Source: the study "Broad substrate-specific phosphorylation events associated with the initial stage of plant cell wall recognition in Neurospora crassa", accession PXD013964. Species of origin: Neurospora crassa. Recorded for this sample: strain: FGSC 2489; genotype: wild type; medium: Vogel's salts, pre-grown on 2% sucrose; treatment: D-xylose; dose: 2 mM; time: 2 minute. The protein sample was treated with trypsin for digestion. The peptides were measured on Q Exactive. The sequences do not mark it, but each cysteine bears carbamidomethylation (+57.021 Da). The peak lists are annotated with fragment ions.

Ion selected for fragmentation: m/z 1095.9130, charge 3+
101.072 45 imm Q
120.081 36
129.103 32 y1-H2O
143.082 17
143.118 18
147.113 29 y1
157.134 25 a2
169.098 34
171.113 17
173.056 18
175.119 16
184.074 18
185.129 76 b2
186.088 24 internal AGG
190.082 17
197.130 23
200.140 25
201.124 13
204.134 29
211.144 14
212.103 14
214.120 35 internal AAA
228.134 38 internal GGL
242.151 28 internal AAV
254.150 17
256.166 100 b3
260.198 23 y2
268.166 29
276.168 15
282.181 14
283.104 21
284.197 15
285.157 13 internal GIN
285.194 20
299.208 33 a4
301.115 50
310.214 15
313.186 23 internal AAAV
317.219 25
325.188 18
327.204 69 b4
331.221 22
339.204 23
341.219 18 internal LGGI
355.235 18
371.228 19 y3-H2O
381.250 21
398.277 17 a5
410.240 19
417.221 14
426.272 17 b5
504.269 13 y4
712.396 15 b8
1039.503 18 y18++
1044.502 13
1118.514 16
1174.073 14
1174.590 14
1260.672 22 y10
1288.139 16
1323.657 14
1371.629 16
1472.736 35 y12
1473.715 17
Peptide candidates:
1. LAAAVTNAGGLGVLGGINYTPDMLRDQIDELK, probability 90%
PTMs: none
Theoretical neutral mass: 3284.7075 Da
Precursor mass error: +2.9 ppm
Explained intensity: 49%
Bonds covered: 11 of 31
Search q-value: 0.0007
Source protein: Oxidoreductase (NCU09931, F5H9K1)
Residues the ladder does not order: L1-A2, T6-A8, G9-L14, G15-T20, P21-D22, M23-I28, D29-E30